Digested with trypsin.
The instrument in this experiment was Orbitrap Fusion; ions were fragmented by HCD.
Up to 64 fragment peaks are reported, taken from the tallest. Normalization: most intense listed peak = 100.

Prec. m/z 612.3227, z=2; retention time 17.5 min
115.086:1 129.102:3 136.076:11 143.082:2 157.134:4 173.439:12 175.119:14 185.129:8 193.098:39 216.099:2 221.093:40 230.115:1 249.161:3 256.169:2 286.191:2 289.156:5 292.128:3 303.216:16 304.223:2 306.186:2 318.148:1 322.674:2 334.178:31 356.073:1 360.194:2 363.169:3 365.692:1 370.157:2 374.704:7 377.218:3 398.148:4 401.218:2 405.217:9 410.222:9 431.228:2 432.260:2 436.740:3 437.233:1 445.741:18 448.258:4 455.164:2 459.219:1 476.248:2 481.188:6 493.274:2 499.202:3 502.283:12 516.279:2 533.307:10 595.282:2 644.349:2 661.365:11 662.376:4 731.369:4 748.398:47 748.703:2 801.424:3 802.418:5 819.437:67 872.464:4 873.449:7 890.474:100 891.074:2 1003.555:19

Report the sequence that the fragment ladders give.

The precursor ion (m/z 612.3227, charge 2+) has a neutral mass of 1222.631 Da.

y ions: C-terminus first, starting mass water plus a proton (19.018):
y1 175.119: +156.101 = R
y2 303.216: +128.097 = K
y3 432.260: +129.044 = E
y4 533.307: +101.047 = T
y5 661.365: +128.058 = Q
y6 748.398: +87.033 = S
y7 819.437: +71.039 = A
y8 890.474: +71.037 = A
y9 1003.555: +113.081 = L/I
Delta mass, final y ion to intact peptide (MH+): 220.08 = possibly G + Y (order not shown)

b series, read from the N-terminus, starting from a proton (1.007):
b2 221.093: +220.086 = possibly G + Y (order not shown)
b3 334.178: +113.085 = L/I
b4 405.217: +71.039 = A
b5 476.248: +71.031 = A

These singly charged ions give only part of the sequence: (220.086 Da)LAASQTEKR. Read L as L or I.

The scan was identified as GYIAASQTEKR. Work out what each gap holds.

GY weighs 220.085, for the gap of 220.086.
The peptide's calculated mass is 1222.631 Da.

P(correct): 99%
What each peak is: 890.474 -> y8; 819.437 -> y7; 748.398 -> y6; 221.093 -> b2; 193.098 -> a2; 334.178 -> b3; 1003.555 -> y9; 445.741 -> y8^2+; 303.216 -> y2; 175.119 -> y1; 502.283 -> y9^2+; 136.076 -> imm. Y; 661.365 -> y5; 533.307 -> y4; 410.222 -> y7^2+; 405.217 -> b4; 185.129 -> internal IA; 374.704 -> y6^2+; 873.449 -> y8-17; 157.134 -> internal IA-28; 448.258 -> a5; 731.369 -> y6-17; 872.464 -> y8-18; 801.424 -> y7-18; 436.740 -> y8-18^2+; 377.218 -> a4; 432.260 -> y3; 401.218 -> y7-18^2+; 493.274 -> y9-18^2+; 306.186 -> a3; 256.169 -> internal IAA; 516.279 -> y4-17; 476.248 -> b5; 143.082 -> internal AA; 216.099 -> internal SQ; 322.674 -> y5-17^2+; 286.191 -> y2-17; 230.115 -> internal QT; 115.086 -> internal AA-28